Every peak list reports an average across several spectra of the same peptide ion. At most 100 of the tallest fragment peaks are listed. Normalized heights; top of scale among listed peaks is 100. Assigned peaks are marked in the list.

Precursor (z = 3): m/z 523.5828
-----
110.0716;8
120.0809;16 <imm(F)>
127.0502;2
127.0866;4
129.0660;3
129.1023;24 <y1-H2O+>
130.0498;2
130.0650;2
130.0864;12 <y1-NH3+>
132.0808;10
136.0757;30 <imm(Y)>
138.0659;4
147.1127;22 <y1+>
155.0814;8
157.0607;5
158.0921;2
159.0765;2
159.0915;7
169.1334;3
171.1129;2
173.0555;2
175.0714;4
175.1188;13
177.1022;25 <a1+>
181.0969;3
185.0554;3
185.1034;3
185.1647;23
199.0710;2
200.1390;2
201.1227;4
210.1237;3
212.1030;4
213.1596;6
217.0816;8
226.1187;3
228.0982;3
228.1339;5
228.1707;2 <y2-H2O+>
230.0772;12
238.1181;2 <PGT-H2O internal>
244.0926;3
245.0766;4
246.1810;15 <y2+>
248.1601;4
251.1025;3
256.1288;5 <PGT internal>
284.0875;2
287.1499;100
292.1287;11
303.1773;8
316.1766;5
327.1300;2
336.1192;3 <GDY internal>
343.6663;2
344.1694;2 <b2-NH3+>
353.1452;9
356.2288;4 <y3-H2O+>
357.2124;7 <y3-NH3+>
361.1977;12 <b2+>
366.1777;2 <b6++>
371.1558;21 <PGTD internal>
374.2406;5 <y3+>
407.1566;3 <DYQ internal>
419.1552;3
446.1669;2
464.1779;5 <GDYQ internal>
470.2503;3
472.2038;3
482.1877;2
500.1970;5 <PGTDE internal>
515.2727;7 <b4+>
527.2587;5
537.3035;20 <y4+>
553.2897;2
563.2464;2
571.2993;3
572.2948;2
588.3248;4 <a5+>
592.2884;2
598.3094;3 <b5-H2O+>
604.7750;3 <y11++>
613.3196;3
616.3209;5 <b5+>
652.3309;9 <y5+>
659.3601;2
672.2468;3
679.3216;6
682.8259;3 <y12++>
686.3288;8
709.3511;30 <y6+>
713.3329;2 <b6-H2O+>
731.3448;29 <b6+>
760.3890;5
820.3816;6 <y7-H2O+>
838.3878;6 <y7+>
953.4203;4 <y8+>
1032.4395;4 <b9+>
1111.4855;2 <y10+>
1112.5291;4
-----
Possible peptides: {"(+57.02)-FRPGTDEGDYQVK": 0.99}
Calculated monoisotopic mass: 1567.7267 Da; Bond coverage: 12 of 12; Source protein: Translation initiation factor IF-3 (infC, P0A707); Stretches of unproven order: none

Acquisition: The biological material was derived from Escherichia coli. Which fragmentation method? HCD.